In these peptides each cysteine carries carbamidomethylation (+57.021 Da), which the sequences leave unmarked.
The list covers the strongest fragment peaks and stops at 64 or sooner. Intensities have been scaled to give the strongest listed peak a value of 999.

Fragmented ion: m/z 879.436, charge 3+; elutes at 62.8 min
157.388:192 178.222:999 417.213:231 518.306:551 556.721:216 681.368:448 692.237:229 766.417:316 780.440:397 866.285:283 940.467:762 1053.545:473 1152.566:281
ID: SHIPAFLAGEEPGNYICVYPFVR
Reliability: fairly confident, 90%
Explained intensity: 60% | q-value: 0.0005 | Species: Mycolicibacterium smegmatis | Order not shown by the fragments: S1-L7, A8-E11, P12-Y15, P20-R23
Assignments:
| m/z | ion |
|---|---|
| 940.47 | y7 |
| 518.31 | y4 |
| 1053.55 | y8 |
| 681.37 | y5 |
| 780.44 | y6 |
| 766.42 | b7 |
| 1152.57 | b11 |

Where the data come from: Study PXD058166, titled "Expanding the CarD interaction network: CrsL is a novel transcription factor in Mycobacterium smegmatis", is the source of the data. The sample was taken from Mycolicibacterium smegmatis. Recorded for this sample: material: cells; genotype: CarD-FLAG; treatment: anhydrotetracycline induction; dose: 1 ng/mL anhydrotetracycline; time: stationary phase (24 h); medium: Middlebrook 7H9 with 0.2% glycerol and 0.05% Tween 80; extract: anti-FLAG immunoprecipitation eluate. Enzyme: trypsin. Instrument and fragmentation method: Orbitrap Fusion Lumos, HCD.